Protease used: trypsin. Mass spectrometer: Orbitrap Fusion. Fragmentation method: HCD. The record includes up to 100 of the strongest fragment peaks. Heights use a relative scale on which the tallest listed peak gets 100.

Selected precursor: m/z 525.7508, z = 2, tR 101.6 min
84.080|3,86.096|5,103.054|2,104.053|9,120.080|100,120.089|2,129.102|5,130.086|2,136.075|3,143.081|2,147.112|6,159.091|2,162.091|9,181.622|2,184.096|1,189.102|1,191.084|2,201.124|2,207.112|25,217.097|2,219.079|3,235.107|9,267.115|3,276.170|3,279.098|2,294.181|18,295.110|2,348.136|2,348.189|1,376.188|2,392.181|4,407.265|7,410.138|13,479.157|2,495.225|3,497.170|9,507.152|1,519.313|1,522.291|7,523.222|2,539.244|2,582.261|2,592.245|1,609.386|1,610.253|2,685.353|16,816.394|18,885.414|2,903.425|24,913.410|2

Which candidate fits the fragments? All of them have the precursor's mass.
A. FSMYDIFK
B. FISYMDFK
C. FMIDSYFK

A

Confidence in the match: very strong
Peak labels:
- 147.11: y1
- 294.18: y2
- 407.27: y3
- 522.29: y4
- 685.35: y5
- 816.39: y6
- 903.43: y7
- 235.11: b2
- 129.10: y1-H2O
- 130.09: y1-NH3
- 276.17: y2-H2O
- 885.41: y7-H2O
- 217.10: b2-H2O
- 348.14: b3-H2O
- 207.11: a2
- 191.08: internal SM-CO
- 219.08: internal SM
- 267.12: internal MY-CO
- 279.10: internal YD
- 295.11: internal MY
- 376.19: internal DIF
- 392.18: internal YDI
- 410.14: internal MYD
- 497.17: internal SMYD
- 523.22: internal MYDI
- 84.08: Imm-K-NH3
- 86.10: Imm-L/I
- 104.05: Imm-M
- 120.08: Imm-F
- 136.08: Imm-Y